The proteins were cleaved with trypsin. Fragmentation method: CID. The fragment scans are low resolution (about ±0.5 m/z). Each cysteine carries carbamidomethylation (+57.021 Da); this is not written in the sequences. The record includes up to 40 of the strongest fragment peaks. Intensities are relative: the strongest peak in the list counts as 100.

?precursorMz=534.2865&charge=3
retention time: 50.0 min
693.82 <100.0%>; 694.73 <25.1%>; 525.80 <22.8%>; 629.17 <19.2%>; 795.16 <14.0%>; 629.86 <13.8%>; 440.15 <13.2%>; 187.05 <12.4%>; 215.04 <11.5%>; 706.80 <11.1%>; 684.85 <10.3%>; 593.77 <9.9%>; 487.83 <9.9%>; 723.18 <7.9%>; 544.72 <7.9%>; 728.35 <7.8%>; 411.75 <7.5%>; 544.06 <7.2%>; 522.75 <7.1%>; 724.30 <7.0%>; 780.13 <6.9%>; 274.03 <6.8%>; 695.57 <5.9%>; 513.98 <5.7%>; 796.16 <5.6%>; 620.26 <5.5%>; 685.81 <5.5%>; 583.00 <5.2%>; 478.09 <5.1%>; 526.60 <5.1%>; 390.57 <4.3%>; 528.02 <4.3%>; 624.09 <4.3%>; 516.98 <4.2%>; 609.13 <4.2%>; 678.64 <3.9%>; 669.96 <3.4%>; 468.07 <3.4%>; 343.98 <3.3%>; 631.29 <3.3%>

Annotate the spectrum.
y12++ at 693.82, y11++ at 629.17, b8++ at 440.15, a2 at 187.05, b2 at 215.04, y12-H2O++ at 684.85, y10++ at 593.77, y8++ at 487.83, y6 at 723.18, y9++ at 544.06, y5 at 624.09, b6-H2O at 609.13, b3 at 343.98

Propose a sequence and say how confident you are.
1. TLEAVLNHVNTYAR, 99%

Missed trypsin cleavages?
Count: 0.

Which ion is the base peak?
The ion y12++ gives the peak at m/z 693.82; it corresponds to the last 12 residues (EAVLNHVNTYAR), charge 2+.

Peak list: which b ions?
b2, b3 and b8.